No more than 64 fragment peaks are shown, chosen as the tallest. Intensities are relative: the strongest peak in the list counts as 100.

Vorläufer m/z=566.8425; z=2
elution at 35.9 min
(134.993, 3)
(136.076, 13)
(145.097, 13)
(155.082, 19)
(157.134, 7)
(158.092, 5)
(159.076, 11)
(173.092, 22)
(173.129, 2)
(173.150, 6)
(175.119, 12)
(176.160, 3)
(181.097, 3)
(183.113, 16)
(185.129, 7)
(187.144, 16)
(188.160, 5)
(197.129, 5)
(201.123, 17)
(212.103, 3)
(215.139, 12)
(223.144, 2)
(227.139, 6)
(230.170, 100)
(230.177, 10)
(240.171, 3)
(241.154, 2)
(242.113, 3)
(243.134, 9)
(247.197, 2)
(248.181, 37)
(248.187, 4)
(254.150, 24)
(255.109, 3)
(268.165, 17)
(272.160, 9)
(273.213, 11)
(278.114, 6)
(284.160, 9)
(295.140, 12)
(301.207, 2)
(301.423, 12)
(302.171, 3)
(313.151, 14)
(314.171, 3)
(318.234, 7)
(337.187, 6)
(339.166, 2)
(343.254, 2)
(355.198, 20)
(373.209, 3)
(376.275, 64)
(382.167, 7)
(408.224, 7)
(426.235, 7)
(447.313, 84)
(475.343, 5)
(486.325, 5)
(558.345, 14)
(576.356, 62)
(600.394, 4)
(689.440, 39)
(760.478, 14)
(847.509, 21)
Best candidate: ATISALEAK(+229.16)
P(correct): 99%
Monoisotopic mass: 1131.6702 Da | Precursor mass error: +0.2 ppm | Intensity explained: 74% | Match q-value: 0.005 | Organism: Mus musculus | Residues the ladder does not order: A1-T2
Peaks accounted for: y(1)+ (376.275); y(2)+ (447.313); y(3)+ (576.356); y(4)+ (689.440); y(5)+ (760.478); y(6)+ (847.509); b(2)+ (173.092); b(4)+ (373.209); y(3)-H2O+ (558.345); b(2)-H2O+ (155.082); b(3)-H2O+ (268.165); b(4)-H2O+ (355.198); b(5)-H2O+ (426.235); a(2)+ (145.097); internal AL-CO (157.134); internal SA (159.076); internal IS-CO (173.129); internal IS-H2O (183.113); internal AL (185.129); internal TI-CO (187.144); internal TI-H2O (197.129); internal IS (201.123); internal TI (215.139); internal LE (243.134); internal ISA-H2O (254.150); internal ISA (272.160); internal TIS-H2O (284.160); internal TIS (302.171); internal ALE (314.171); tag ion (230.170)

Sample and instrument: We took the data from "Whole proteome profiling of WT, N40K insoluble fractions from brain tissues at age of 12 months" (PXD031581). Source organism: Mus musculus. Sample details: run type: fraction series; material: hippocampus; time: 12 months of age; extract: RIPA-insoluble fraction (8 M urea, 2% SDS); tmt mix: wild type and N40K transgenic; fraction: 32. Proteolysis: trypsin. Spectra were acquired by HCD fragmentation; the instrument was Q Exactive HF.